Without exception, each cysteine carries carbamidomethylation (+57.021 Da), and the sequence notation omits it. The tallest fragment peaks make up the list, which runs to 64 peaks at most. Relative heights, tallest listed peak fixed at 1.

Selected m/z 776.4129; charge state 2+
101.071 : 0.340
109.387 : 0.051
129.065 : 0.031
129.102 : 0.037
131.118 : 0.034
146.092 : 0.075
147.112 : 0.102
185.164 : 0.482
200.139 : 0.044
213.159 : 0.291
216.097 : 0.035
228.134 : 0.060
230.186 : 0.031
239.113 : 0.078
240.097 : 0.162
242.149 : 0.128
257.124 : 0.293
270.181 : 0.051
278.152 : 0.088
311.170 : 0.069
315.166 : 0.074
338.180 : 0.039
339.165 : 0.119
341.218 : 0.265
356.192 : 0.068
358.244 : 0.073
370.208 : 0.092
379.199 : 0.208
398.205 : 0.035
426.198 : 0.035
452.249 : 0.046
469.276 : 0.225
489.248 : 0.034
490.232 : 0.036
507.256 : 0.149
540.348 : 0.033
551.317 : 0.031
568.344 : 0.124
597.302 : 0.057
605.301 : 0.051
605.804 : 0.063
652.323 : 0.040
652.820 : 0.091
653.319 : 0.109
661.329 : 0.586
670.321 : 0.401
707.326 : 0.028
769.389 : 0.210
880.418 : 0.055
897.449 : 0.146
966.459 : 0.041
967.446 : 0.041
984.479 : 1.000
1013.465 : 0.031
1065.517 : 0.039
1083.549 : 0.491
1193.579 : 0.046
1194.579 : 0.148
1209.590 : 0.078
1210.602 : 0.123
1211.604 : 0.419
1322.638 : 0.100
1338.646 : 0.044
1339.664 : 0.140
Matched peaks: y1 (147.112); y2 (278.152); y3 (379.199); y4 (507.256); y5 (670.321); y6 (769.389); y7 (897.449); y8 (984.479); y9 (1083.549); y10 (1211.604); y11 (1339.664); b2 (213.159); b3 (341.218); b4 (469.276); b5 (568.344); y1-18 (129.102); y4-18 (489.248); y4-17 (490.232); y7-17 (880.418); y8-17 (967.446); y10-17 (1194.579); y10-18^2+ (597.302); y11-17 (1322.638); y11-18^2+ (661.329); b4-17 (452.249); b5-17 (551.317); a2 (185.164); a5 (540.348); internal QV-28 (200.139); internal SQ (216.097); internal QV (228.134); internal LQ (242.149); internal QQ (257.124); internal QVS (315.166); internal QQV (356.192); internal LQQ (370.208); imm. Q (101.071)
Assignment: VLQQVSQVYQTMK
Conf.: secure, 99%
Lower-ranked matches: none
PTMs: none; Molecular formula: C68H114N18O21S; Intensity explained: 81%; Measured neutral mass: 1550.811 Da; Residues whose order the peaks leave open: V1-L2

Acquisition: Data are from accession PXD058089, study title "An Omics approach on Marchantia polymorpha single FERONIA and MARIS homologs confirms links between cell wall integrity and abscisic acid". This one is from Marchantia polymorpha. Sample conditions: run type: fraction series; material: thallus with rhizoids; pooled conditions: Tak-1, Tak-2, Mpfer-1, Mpmri-1; extract: strong cation exchange fractionation; fraction: SCX fraction 7. Proteins were proteolysed with trypsin. Spectra were acquired by HCD fragmentation; the instrument was Q Exactive Plus.